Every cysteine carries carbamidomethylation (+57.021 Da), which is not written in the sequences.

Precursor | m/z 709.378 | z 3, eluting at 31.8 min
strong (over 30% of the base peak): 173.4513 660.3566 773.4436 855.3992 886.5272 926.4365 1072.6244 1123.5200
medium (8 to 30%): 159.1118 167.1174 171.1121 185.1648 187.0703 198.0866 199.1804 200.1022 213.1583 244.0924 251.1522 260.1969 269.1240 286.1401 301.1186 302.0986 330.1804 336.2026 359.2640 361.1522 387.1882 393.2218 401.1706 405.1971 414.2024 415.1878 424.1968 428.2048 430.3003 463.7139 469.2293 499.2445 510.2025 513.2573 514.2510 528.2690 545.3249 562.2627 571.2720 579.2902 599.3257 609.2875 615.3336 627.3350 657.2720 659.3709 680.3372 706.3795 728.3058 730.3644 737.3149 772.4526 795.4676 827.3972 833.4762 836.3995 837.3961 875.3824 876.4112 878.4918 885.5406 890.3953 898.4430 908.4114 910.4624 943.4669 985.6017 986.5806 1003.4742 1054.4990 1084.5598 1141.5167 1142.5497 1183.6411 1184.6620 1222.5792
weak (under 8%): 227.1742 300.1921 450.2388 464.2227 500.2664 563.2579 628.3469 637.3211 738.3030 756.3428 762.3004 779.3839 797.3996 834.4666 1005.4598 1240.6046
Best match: VVHGGEEFAQSVLIN[Deamidated]DAVLK (98%)
Elemental formula: C95H152N24O31; Explained intensity: 54%; Bonds covered: 15 of 19; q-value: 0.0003; Protein's organism: Fusobacterium nucleatum; Observed mass: 2125.112 Da
Explained peaks: 886.5272 y8 | 855.3992 b8 | 926.4365 b9 | 773.4436 y7 | 660.3566 y6 | 1123.5200 b11-H2O | 1072.6244 y10 | 562.2627 b11-H2O++ | 260.1969 y2 | 545.3249 y5 | 1054.4990 b10 | 430.3003 y4 | 985.6017 y9 | 463.7139 b9++ | 579.2902 b6 | 336.2026 b3 | 428.2048 b8++ | 1141.5167 b11 | 302.0986 N[Deamidated]DA internal | 1183.6411 y11-NH3 | 837.3961 b8-H2O | 359.2640 y3 | 200.1022 AQ internal | 199.1804 LI-CO internal | 185.1648 VL-CO internal | 393.2218 b4 | 1222.5792 b12-H2O | 571.2720 b11++ | 908.4114 b9-H2O | 187.0703 GE internal | 171.1121 AV internal | 286.1401 DAV internal | 898.4430 a9 | 213.1583 VL internal | 244.0924 GGE internal | 300.1921 SVL internal | 450.2388 b5 | 1240.6046 b12 | 227.1742 LI internal

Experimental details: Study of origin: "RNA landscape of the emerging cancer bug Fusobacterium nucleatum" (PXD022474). The sample originates from Fusobacterium nucleatum subsp. nucleatum ATCC 23726. Protease for the digest: trypsin. Mass spectrometer: Orbitrap Fusion. Fragmentation method: HCD.